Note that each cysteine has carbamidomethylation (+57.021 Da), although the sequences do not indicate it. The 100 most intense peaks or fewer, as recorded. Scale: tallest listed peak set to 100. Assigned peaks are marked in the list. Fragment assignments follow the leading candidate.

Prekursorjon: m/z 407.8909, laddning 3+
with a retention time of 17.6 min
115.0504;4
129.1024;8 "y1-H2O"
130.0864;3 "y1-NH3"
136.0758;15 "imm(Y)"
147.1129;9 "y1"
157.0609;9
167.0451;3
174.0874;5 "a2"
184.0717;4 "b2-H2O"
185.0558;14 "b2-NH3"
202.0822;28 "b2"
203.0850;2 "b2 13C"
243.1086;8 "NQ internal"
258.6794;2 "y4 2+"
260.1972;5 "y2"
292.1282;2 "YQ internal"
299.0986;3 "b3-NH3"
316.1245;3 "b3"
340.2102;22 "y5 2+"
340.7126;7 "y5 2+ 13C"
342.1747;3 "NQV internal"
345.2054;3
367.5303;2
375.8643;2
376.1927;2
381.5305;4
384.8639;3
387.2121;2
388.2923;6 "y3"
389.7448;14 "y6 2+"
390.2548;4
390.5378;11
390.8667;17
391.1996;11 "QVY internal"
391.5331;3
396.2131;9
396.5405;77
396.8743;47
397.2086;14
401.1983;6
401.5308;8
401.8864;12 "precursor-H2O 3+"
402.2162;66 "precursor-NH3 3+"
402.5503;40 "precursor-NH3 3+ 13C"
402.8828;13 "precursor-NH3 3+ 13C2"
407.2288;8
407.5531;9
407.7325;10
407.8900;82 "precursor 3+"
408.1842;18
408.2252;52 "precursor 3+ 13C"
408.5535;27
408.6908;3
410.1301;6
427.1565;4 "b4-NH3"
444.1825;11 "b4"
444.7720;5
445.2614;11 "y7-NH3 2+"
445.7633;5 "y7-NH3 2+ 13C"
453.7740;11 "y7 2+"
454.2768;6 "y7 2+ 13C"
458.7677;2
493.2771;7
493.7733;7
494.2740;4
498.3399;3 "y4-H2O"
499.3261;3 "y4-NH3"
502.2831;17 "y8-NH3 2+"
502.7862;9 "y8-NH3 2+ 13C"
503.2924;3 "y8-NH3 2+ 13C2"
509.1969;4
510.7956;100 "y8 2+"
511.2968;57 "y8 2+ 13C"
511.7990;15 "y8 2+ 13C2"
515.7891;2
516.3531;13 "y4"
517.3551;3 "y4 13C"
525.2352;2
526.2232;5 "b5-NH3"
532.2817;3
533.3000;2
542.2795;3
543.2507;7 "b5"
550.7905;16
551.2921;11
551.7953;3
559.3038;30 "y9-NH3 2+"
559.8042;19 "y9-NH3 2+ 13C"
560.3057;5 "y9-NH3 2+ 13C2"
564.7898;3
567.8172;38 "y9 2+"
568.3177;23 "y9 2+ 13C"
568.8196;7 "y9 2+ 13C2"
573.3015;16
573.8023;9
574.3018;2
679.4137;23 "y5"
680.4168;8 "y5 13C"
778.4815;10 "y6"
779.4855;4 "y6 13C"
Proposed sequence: SNNQVYQKLK, near certain
Modifications: none
Precursor error: -0.4 ppm
Matched intensity: 68%
Precursor neutral mass: 1220.651 Da
Residues the ladder does not order: none

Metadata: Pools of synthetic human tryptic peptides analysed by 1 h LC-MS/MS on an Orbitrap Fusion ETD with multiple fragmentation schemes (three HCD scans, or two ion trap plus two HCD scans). Experimental condition: run type: standard. Tandem mass spectra were obtained by HCD. The peptides are synthetic standards.